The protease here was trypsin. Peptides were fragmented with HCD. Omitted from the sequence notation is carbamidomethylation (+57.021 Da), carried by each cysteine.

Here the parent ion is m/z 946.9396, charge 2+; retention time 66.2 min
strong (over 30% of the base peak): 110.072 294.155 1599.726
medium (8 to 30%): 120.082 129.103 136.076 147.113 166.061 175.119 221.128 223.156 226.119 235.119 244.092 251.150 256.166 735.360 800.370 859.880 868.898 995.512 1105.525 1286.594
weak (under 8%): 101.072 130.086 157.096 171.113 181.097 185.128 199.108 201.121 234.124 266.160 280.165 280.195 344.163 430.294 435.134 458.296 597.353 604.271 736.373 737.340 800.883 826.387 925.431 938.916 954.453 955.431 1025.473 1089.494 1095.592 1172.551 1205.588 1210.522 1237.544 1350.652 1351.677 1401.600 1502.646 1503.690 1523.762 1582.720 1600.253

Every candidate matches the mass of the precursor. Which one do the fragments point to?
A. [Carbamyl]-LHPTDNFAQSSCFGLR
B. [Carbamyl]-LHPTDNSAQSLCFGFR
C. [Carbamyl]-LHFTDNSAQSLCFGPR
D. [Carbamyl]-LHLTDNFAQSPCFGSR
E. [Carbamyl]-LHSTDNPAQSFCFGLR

Answer: A, [Carbamyl]-LHPTDNFAQSSCFGLR.

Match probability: 99%
Ions assigned:
101.072  Q immonium
110.072  H immonium
120.082  F immonium
129.103  a1
157.096  b1
171.113  internal GL
175.119  y1
181.097  internal PT-H2O
199.108  internal PT
235.119  internal HP
266.160  a2
294.155  b2
800.370  y14++
826.387  y7
859.880  b15++
868.898  y15++
954.453  y8
1025.473  y9
1172.551  y10
1286.594  y11
1401.600  b12
1502.646  y13
1582.720  y14-NH3
1599.726  y14